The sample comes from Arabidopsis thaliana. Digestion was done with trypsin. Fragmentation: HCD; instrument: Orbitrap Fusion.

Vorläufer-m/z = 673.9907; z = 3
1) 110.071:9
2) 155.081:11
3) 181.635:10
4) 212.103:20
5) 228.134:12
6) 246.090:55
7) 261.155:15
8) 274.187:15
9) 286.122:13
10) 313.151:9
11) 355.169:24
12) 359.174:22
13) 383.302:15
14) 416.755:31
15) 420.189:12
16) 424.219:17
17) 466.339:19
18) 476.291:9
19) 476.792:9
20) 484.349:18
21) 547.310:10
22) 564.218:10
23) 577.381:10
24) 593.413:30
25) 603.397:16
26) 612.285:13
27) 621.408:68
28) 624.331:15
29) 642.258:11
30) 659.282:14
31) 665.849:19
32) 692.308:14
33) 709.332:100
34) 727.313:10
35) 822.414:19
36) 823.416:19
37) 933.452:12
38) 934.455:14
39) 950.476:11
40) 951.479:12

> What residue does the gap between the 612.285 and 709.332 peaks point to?
The peaks are 97.047 apart, matching proline (P) with residue mass 97.053.

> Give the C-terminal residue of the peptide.
K, that is, lysine.

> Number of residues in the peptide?
18 residues.

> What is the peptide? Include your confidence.
MNIADNPTNVQLPGMYNK
Assignment confidence: 99%

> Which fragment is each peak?
709.33 y6; 246.09 b2; 355.17 y6(2+); 359.17 b3; 212.10 internal NP; 823.42 y7 isotope; 822.41 y7; 424.22 y3; 261.16 y2; 659.28 b6; 692.31 y6-NH3; 286.12 internal PGM; 612.29 y5; 951.48 y8 isotope; 933.45 y8-NH3; 228.13 internal NI; 155.08 internal PG; 642.26 b6-NH3; 950.48 y8; 313.15 internal NPT